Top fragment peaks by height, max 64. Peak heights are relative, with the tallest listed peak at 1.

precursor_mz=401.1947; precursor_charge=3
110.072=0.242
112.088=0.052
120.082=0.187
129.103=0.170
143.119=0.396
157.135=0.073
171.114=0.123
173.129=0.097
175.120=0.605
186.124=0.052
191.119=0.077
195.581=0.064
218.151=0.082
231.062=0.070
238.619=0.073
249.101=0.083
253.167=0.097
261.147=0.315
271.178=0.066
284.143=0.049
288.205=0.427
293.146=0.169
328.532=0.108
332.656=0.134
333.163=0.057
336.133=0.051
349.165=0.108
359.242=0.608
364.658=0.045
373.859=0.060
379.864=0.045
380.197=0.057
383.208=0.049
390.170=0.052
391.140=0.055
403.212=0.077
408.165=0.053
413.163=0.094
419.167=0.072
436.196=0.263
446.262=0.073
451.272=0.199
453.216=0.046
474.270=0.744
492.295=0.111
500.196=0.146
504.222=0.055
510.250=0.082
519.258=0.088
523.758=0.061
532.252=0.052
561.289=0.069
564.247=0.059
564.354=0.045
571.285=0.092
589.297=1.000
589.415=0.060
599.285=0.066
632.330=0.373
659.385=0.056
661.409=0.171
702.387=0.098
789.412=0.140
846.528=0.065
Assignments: 110.072: imm(H) | 112.088: imm(R-NH3) | 175.120: y1 | 231.062: internal-DD | 271.178: y2-NH3 | 288.205: y2 | 349.165: b3-CH4SO | 359.242: y3 | 364.658: b6²⁺ | 379.864: prec-CH4SO³⁺ | 380.197: prec-CH4SO³⁺ 13C | 413.163: b3 | 436.196: b4-CH4SO | 474.270: y4 | 500.196: b4 | 519.258: y9-NH3²⁺ | 571.285: y5-H2O | 589.297: y5 | 702.387: y6 | 789.412: y7
Peptide candidates: {"M(ox)QHSLDDAIR": "99%"}
Modified residues: oxidation on M1; Formula: C48H80N16O18S; Calculated mass: 1200.5557 Da; Error: +5.4 ppm; Bonds covered: 7 of 9; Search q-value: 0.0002; Measured neutral mass: 1200.562 Da

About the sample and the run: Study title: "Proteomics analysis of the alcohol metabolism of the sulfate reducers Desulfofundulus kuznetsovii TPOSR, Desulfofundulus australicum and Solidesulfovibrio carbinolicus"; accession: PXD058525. Conditions of this sample: material: cells; genotype: wild type; treatment: electron donor: ethanol; dose: 20 mM; medium: sulfate basal medium with cobalt and vitamin B12; time: mid-exponential phase. The digestion used trypsin. Fragmentation: HCD; instrument: Orbitrap Exploris 480.